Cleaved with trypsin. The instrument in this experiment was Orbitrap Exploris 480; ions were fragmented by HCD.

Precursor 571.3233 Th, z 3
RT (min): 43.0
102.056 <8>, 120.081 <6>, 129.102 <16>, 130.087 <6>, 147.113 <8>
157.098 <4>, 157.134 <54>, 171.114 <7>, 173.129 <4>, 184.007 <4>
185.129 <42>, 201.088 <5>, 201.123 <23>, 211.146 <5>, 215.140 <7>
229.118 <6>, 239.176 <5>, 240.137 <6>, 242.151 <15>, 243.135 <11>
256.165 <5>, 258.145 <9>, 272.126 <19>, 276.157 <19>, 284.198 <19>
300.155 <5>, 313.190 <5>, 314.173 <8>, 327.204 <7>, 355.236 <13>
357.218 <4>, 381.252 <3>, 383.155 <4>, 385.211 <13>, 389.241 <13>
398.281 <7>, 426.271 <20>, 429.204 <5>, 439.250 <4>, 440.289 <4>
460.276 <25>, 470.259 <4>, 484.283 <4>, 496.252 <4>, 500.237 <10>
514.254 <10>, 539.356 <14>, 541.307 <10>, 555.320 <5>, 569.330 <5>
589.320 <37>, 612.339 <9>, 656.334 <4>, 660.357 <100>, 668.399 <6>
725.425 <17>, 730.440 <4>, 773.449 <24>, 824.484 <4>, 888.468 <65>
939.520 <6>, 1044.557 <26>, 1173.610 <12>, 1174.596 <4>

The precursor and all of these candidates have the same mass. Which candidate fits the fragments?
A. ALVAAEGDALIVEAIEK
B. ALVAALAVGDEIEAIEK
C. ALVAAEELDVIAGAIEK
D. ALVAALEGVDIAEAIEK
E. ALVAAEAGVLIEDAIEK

ALVAALEGVDIAEAIEK, option D.

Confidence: 99%
Explained peaks: 102.056: immonium E, 129.102: y1-H2O+, 130.087: y1-NH3+, 147.113: y1+, 157.098: int(GV), 157.134: a2+, 171.114: int(VA), 185.129: b2+, 201.088: int(AE), 201.123: int(DI-CO), 215.140: int(LE-CO), 229.118: int(DI), 242.151: int(VAA), 243.135: int(LE), 256.165: int(AAL), 258.145: y2-H2O+, 272.126: int(GVD), 276.157: y2+, 284.198: b3+, 300.155: int(LEG), 314.173: int(ALE), 355.236: b4+, 385.211: int(AALE), 389.241: y3+, 426.271: b5+, 460.276: y4+, 539.356: b6+, 589.320: y5+, 660.357: y6+, 668.399: b7+, 725.425: b8+, 773.449: y7+, 824.484: b9+, 888.468: y8+, 939.520: b10+, 1044.557: y10+, 1173.610: y11+